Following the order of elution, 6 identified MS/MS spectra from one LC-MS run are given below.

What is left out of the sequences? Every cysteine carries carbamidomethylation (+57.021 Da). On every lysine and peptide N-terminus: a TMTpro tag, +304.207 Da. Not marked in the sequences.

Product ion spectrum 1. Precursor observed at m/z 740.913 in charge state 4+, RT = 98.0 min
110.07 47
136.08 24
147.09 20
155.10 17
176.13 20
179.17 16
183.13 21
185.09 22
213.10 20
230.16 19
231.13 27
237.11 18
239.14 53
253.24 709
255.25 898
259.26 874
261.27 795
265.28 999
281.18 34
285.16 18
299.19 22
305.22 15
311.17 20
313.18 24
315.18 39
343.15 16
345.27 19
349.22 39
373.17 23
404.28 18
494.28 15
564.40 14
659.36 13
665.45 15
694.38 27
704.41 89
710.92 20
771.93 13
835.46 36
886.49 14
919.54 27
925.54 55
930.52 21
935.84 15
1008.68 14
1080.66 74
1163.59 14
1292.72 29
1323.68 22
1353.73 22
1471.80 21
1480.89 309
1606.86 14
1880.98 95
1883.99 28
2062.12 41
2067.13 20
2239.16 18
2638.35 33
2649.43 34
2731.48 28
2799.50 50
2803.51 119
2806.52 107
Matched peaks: y4 (494.28), y6 (704.41), y14 (1880.98), b1 (404.28), b4 (1080.66), b6 (1292.72), b9 (1606.86), intact tag (305.22)
Top candidate: VKEDPDQGESMKPLTFAR
How sure: 90%
Bond coverage: 6 of 17
Order taken from the database: K2-D4, P5-D6, Q7-E9, S10-K12, P13-L14, T15-R18

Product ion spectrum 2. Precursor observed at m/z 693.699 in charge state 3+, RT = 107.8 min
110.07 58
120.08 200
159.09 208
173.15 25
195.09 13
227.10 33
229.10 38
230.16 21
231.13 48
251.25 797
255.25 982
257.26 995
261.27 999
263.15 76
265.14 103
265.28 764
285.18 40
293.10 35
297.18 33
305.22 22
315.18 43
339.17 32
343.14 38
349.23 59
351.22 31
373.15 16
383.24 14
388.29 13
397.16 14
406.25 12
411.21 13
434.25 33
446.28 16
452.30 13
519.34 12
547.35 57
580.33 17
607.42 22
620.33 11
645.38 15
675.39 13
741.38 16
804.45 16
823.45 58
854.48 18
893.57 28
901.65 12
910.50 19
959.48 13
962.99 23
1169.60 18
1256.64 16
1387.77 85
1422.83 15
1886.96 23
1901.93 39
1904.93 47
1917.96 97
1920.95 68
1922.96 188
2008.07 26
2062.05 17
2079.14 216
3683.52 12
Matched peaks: y2 (607.42), y6 (1169.60), y7 (1256.64), b1 (434.25), b2 (547.35), b4 (823.45), b5 (910.50), b10-H2O (1886.96), a2 (519.34), imm(F) (120.08), imm(W) (159.09)
Top candidate: ELFESWCTDKR
How sure: 90%
Bond coverage: 5 of 10
Protein match: Cleavage and polyadenylation specificity factor subunit 3 (Cpsf3, A0A8C2LYA8)
Residues: 339-349
Order taken from the database: F3-E4, W6-D9, K10-R11

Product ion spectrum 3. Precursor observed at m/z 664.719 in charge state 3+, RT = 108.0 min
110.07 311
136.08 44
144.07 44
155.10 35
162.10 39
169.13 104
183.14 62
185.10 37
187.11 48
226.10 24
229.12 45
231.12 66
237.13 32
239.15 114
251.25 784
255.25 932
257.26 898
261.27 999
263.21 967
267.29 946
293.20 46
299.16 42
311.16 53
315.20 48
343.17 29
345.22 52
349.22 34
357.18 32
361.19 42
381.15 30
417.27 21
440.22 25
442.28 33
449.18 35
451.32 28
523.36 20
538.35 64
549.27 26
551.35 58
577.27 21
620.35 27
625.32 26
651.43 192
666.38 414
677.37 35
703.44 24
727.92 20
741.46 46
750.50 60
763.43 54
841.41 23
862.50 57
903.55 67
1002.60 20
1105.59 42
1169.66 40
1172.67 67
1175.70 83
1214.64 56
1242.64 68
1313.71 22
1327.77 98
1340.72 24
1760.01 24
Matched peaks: y1 (451.32), y2 (538.35), y3 (651.43), y4 (750.50), y6 (1002.60), b2 (551.35), b3 (666.38), b4 (763.43), b5 (862.50), b7 (1105.59), b8 (1242.64), a2 (523.36), a8 (1214.64), imm(H) (110.07)
Top candidate: FVDPVQDHVLSK
How sure: 99%
Bond coverage: 10 of 11
Order taken from the database: F1-V2

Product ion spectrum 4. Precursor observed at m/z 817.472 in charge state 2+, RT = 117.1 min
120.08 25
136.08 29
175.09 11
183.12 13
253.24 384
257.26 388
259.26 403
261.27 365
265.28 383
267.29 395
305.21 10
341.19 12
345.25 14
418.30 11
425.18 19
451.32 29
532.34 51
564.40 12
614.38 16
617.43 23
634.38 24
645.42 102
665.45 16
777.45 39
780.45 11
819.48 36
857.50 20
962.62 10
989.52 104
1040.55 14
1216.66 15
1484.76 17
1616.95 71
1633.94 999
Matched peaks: y1 (451.32), y2 (614.38), y3 (777.45), y5 (989.52), y7 (1216.66), b1 (418.30), b2 (532.34), b3 (645.42), b5 (857.50), a3 (617.43), precursor (1633.94), imm(Y) (136.08), intact tag (305.21)
Top candidate: LNLPDYYK
How sure: 90%
Bond coverage: 6 of 7
Order taken from the database: P4-D5

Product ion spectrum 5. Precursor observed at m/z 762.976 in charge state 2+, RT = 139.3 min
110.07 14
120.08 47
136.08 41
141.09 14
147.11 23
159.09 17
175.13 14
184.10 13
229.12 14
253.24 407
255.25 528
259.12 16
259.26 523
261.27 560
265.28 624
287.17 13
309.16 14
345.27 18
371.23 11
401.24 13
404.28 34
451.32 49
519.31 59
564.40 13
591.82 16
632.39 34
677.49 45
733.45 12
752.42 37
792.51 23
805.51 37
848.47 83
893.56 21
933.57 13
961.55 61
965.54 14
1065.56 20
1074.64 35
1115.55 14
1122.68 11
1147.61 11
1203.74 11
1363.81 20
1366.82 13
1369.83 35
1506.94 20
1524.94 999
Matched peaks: y1 (451.32), y2 (564.40), y3 (677.49), y4 (792.51), y5 (893.56), b1 (404.28), b2 (519.31), b3 (632.39), b4 (733.45), b5 (848.47), b6 (961.55), b7 (1074.64), precursor (1524.94)
Top candidate: VDITDLIK
How sure: 90%
Bond coverage: 7 of 7
Order taken from the database: none

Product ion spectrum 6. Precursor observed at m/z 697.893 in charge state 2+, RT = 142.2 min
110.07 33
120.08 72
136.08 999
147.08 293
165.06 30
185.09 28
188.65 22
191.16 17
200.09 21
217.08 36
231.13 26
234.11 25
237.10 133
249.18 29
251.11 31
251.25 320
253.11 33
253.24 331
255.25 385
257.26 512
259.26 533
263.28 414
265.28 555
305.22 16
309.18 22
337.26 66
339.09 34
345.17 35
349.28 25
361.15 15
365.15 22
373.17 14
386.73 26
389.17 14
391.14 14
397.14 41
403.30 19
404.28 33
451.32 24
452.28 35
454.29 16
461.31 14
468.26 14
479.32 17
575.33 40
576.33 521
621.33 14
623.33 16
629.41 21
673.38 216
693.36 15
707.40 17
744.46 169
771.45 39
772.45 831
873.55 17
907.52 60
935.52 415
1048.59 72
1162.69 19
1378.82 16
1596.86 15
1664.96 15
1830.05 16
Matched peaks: y1 (147.08), y2 (234.11), y5 (623.33), b1 (404.28), b2 (461.31), b3 (576.33), b4 (673.38), b5 (772.45), b6 (935.52), b7 (1048.59), y2-NH3 (217.08), a5 (744.46), a6 (907.52), imm(Y) (136.08), intact tag (305.22)
Top candidate: VGDPVYLLSQ
How sure: 99%
Bond coverage: 9 of 9
Order taken from the database: none

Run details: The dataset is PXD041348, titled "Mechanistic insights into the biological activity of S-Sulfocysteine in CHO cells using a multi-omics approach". This sample is of Cricetulus griseus origin. Conditions of this sample: run type: fraction series; strain: CHO-K1 GS; material: cells; extract: tryptic peptides, high pH reversed-phase fraction; fraction: fraction 3. Peptides were generated by digestion with trypsin. Spectra from timsTOF Pro.